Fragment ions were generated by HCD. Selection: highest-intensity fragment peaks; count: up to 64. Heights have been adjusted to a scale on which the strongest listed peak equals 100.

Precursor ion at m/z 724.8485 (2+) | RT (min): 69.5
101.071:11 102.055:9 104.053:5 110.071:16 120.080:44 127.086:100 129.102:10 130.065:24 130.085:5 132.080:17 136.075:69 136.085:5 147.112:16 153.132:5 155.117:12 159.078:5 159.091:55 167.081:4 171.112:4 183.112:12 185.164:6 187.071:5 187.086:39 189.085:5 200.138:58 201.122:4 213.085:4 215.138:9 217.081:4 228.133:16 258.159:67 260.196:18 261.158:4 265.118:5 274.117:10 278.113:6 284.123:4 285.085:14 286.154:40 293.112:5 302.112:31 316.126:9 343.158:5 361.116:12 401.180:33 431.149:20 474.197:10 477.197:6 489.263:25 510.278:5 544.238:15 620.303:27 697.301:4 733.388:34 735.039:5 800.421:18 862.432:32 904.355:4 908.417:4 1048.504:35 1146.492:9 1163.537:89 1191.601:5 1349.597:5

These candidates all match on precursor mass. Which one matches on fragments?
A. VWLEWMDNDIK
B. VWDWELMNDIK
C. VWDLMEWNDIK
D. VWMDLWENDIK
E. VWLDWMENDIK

Final answer: B, VWDWELMNDIK.

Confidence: 0.99
Peaks accounted for: y1 at 147.112, y2 at 260.196, y4 at 489.263, y5 at 620.303, y6 at 733.388, y7 at 862.432, y8 at 1048.504, y9 at 1163.537, y10 at 1349.597, b2 at 286.154, b3 at 401.180, y1-H2O at 129.102, y1-NH3 at 130.085, y9-NH3 at 1146.492, a2 at 258.159, internal WD-CO at 274.117, internal WD at 302.112, internal WE at 316.126, internal NDI at 343.158, internal MND at 361.116, internal LMND at 474.197, internal DWEL at 544.238, immonium E at 102.055, immonium M at 104.053, immonium W at 159.091